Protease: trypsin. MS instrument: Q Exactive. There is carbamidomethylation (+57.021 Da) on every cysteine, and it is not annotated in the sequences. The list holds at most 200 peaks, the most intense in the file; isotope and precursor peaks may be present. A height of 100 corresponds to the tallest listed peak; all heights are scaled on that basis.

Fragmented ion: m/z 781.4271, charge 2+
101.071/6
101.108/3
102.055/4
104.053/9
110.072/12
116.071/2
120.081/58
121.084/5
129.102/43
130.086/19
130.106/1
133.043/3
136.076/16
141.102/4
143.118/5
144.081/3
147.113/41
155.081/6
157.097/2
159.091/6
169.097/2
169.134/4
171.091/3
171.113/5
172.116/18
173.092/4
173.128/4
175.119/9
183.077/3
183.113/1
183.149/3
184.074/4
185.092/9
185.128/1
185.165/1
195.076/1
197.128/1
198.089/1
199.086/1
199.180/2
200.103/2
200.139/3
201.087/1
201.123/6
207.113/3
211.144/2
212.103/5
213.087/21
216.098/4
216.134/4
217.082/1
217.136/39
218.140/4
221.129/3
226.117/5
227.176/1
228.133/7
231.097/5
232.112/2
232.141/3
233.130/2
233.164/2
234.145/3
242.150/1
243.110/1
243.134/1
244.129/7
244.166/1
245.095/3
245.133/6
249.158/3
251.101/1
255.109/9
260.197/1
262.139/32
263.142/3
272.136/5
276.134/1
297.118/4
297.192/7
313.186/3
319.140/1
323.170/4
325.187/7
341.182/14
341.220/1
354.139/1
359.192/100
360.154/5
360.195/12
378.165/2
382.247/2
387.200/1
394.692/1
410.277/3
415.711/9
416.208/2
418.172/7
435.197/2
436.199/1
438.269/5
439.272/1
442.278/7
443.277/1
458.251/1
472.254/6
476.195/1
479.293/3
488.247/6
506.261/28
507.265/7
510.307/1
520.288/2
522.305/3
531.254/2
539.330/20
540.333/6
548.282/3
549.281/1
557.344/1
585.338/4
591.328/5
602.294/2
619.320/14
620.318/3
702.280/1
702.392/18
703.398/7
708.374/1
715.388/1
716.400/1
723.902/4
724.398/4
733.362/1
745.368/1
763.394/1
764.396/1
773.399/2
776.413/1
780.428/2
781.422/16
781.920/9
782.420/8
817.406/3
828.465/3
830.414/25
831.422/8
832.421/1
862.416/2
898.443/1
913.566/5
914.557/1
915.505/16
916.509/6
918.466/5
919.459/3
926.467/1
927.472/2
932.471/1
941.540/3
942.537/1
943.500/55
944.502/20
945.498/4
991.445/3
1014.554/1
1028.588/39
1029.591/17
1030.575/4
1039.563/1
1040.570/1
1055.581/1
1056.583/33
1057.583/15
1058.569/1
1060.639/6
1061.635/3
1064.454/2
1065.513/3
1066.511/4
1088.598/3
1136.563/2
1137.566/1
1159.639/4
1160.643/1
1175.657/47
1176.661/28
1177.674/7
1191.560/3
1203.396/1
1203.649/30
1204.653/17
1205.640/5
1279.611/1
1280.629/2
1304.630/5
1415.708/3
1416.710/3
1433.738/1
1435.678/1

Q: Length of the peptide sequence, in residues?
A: The peptide is 14 residues long.

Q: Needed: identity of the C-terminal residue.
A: Lysine, i.e. K.

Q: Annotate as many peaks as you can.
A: 101.108 is K immonium, 120.081 is F immonium, 121.084 is F immonium isotope, 129.102 is y1-H2O+, 130.086 is y1-NH3+, 130.106 is y1-H2O+ isotope, 136.076 is Y immonium, 141.102 is AP-CO internal, 143.118 is GL-CO internal, 147.113 is y1+, 155.081 is PG internal, 169.097 is AP internal, 171.113 is GL internal, 185.092 is PD-CO internal, 185.128 is LA internal, 199.180 is LI-CO internal, 212.103 is PGG internal, 213.087 is PD internal, 226.117 is APG internal, 227.176 is LI internal, 228.133 is GGL internal, 244.129 is y2-H2O+, 255.109 is b2-NH3+, 262.139 is y2+, 263.142 is y2+ isotope, 272.136 is b2+, 325.187 is PGGL internal, 341.182 is y3-H2O+, 341.220 is GGLI internal, 359.192 is y3+, 360.154 is FPD internal, 360.195 is y3+ isotope, 387.200 is b7++, 415.711 is b8++, 418.172 is b3-NH3+, 435.197 is b3+, 438.269 is PGGLI internal, 439.272 is PGGLI internal isotope, 472.254 is b9++, 488.247 is y4-H2O+, 506.261 is y4+, 507.265 is y4+ isotope, 520.288 is a4+, 531.254 is b4-NH3+, 548.282 is b4+, 549.281 is b4+ isotope, 585.338 is PGGLIF internal, 591.328 is a5+, 602.294 is b5-NH3+, 619.320 is b5+, 620.318 is b5+ isotope, 708.374 is b13++, 723.902 is y13++, 724.398 is y13++ isotope, 773.399 is b7+, 781.422 is precursor++, 781.920 is precursor++ isotope, 782.420 is precursor++ 2nd isotope, 828.465 is y8-H2O+, 830.414 is b8+, 831.422 is b8+ isotope, 832.421 is b8+ 2nd isotope, 915.505 is a9+, 916.509 is a9+ isotope, 926.467 is b9-NH3+, 943.500 is b9+, 944.502 is b9+ isotope, 945.498 is b9+ 2nd isotope, 1014.554 is y10+, 1028.588 is a10+, 1029.591 is a10+ isotope, 1039.563 is b10-NH3+, 1040.570 is b10-NH3+ isotope, 1056.583 is b10+, 1057.583 is b10+ isotope, 1175.657 is a11+, 1176.661 is a11+ isotope, 1177.674 is a11+ 2nd isotope, 1203.649 is b11+, 1204.653 is b11+ isotope

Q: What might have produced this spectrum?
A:
1. DRYLAPGGLIFPDK - 99%

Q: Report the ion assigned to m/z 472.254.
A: The identity of the m/z 472.254 peak is b9++: the first 9 residues (DRYLAPGGL), charge 2+.

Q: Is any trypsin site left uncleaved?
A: Cleavage was missed after R2, for a total of 1.

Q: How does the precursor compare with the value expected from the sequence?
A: Theory gives m/z 781.4223; the error is then +6.2 ppm.